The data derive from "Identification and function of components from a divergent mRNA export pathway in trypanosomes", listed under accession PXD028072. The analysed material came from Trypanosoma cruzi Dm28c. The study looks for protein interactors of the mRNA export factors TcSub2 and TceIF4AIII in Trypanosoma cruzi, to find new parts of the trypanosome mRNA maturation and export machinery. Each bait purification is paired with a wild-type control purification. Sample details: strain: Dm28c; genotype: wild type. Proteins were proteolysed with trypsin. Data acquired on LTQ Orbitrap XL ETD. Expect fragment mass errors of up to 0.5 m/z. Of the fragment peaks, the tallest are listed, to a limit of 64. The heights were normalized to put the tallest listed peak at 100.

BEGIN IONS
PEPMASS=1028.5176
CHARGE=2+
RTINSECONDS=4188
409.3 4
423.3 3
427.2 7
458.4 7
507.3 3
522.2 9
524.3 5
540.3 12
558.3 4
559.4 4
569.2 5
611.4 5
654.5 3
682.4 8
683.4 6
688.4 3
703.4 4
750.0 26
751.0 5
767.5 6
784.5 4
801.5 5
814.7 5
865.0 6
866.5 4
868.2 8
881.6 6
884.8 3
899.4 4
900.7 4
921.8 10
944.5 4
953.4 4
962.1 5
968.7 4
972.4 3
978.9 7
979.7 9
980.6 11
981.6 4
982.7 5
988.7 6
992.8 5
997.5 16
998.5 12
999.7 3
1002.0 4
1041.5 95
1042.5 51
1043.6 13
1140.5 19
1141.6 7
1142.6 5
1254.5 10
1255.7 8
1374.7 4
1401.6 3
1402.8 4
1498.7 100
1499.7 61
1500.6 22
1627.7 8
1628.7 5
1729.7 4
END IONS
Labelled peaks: 423.3 y3 +FEK, 524.3 y4 +T, 611.4 y5 +S, 682.4 y6 +A, 944.5 y8 +FD, 1041.5 y9 +P, 1140.5 y10 +V, 1254.5 y11 +N, 1401.6 y12 +F, 1498.7 y13 +P, 750.0 y13 2+, 1627.7 y14 +E, 865.0 y15 2+ +T, 921.8 y16 2+ +L, 558.3 b5, 1374.7 b12, 507.3 y4-NH3, 540.3 b5-H2O, 784.5 b7-H2O, 899.4 b8-NH3, 997.5 b9-H2O, 1042.5 y9 isotope, 1141.6 y10 isotope, 1255.7 y11 isotope, 1499.7 y13 isotope, 1628.7 y14 isotope
Leading candidate: LTLTEPFNVPFDASTFEK, 99%
Modified residues: none | Calculated mass: 2055.0201 Da | Mass error: +0.3 ppm | Matched intensity: 68% | Cleavages seen: 13 of 17 | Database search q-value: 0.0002 | Species: Trypanosoma cruzi | Residues the ladder does not order: L1-T2, F11-D12, F16-K18